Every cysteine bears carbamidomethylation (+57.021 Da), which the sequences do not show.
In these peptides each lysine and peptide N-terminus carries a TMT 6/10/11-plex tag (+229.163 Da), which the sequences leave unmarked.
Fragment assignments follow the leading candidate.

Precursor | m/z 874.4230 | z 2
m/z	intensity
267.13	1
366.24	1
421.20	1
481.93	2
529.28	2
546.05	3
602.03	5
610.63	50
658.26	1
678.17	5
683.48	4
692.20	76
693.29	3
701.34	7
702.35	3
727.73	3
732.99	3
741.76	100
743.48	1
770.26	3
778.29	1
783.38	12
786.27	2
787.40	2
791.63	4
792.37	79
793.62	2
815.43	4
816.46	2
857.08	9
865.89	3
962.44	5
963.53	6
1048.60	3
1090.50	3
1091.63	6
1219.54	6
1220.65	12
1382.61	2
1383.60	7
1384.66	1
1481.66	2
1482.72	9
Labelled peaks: y2 267.13 | y3 366.24 | y4 529.28 | y5 658.26 | b4 701.34 | b4 isotope 702.35 | b5 815.43 | b5 isotope 816.46 | b6 962.44 | b7 1090.50 | b8 1219.54 | b9 1382.61 | b10 1481.66
Candidate: DQEVNFQEYVTF (confidence 0.90)
Chemical formula: C77[13C]4H115N16[15N]O26 | Precursor mass error: +0.6 ppm | Share of listed intensity explained: 8% | From protein: Protein S100-A6 (S100A6, P06703) | Termini: one end was not made by the enzyme | Residues whose order the peaks leave open: D1-V4, T11-F12

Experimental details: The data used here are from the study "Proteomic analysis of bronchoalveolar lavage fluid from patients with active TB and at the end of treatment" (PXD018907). The sample material stems from Homo sapiens. The sample was digested using trypsin. Instrument used: Orbitrap Fusion Lumos. Fragmentation used: CID. The fragment scans are low resolution (about ±0.5 m/z).